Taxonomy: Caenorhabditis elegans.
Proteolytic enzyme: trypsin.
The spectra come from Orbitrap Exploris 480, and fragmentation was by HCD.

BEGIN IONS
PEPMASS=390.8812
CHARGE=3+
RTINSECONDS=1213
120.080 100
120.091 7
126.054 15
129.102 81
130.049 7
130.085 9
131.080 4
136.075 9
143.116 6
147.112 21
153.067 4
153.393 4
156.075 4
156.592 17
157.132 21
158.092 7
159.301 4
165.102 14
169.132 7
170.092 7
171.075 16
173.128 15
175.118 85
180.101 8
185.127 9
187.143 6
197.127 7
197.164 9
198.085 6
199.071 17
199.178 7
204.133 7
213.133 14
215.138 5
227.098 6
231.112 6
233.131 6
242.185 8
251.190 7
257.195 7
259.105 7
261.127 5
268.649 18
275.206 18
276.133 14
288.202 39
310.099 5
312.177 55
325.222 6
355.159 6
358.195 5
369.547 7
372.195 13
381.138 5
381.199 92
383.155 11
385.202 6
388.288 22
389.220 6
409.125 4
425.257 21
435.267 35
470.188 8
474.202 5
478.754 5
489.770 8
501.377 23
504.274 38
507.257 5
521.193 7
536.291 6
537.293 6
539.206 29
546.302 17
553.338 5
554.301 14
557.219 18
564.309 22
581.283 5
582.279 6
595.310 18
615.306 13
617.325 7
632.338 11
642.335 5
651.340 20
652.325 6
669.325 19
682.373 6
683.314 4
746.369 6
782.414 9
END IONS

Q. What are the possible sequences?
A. KLM[+15.9949]LDEIHR
Est. probability: 99%
Other contenders: none found

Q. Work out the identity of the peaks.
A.
175.118 y1
312.177 y2
425.257 y3
669.325 y5
268.649 y4-H2O++
156.592 y2++
554.301 y4
213.133 y3++
372.195 b3-NH3
782.414 y6
242.185 b2
158.092 y1-NH3
369.547 prec-CH4SO+++
617.325 b5
682.373 b6-CH4SO
325.222 b3-CH4SO
385.202 prec-NH3+++
389.220 b3
536.291 y4-H2O
746.369 b6

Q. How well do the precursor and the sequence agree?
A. The error is -0.8 ppm, given a calculated m/z of 390.8815.

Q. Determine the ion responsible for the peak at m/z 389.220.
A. m/z 389.220 represents b3, namely the first 3 residues (KLM), charge 1+.

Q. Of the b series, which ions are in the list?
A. b2, b3, b5 and b6.

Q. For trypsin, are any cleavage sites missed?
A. Missed cleavage count: 1; located after K1.